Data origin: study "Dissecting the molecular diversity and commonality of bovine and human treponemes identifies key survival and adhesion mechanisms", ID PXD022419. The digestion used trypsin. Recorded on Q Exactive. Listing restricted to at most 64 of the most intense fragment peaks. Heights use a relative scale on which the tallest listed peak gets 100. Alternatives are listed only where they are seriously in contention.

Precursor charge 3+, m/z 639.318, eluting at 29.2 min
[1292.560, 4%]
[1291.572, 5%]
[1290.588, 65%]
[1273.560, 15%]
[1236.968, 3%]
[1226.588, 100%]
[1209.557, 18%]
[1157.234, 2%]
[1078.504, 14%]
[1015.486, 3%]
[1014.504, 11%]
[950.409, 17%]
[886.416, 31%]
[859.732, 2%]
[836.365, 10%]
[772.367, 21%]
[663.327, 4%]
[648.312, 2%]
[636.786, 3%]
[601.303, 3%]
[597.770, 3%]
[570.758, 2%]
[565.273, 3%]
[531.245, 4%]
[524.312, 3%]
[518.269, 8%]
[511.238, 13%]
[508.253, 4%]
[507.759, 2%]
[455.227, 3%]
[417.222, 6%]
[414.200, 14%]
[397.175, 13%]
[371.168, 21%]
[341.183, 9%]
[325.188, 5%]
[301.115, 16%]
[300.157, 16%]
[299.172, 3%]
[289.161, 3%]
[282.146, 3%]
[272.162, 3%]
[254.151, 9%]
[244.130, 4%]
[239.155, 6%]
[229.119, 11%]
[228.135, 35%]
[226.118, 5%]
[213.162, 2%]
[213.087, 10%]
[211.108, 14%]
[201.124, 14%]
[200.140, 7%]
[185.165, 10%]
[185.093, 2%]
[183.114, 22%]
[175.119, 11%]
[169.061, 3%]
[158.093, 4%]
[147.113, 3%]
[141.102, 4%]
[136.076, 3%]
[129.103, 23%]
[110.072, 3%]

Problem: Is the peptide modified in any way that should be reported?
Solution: Yes. Mods: oxidation on M13.

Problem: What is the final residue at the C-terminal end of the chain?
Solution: The residue is arginine (R).

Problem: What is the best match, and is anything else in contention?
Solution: LNADIVPDKNGNM[Oxidation]TQNR
Est. probability: 0.99
Lower-ranked matches: n/a

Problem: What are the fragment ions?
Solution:
  1226.588 y11-CH4SO+
  1290.588 y11+
  228.135 b2+
  886.416 y8-CH4SO+
  772.367 y7-CH4SO+
  950.409 y8+
  301.115 int(NAD)
  300.157 int(ADI)
  1273.560 y11-NH3+
  1078.504 y9+
  414.200 b4+
  211.108 b2-NH3+
  397.175 b4-NH3+
  1014.504 y9-CH4SO+
  175.119 y1+
  836.365 y7+
  341.183 int(PDK)
  518.269 y4+
  200.140 a2+
  417.222 y3+
  158.093 y1-NH3+
  531.245 y9-NH3++
  601.303 y5-CH4SO+
  299.172 b3+
  289.161 y2+
  282.146 b3-NH3+
  636.786 y11-H2O++
  455.227 int(PDKN)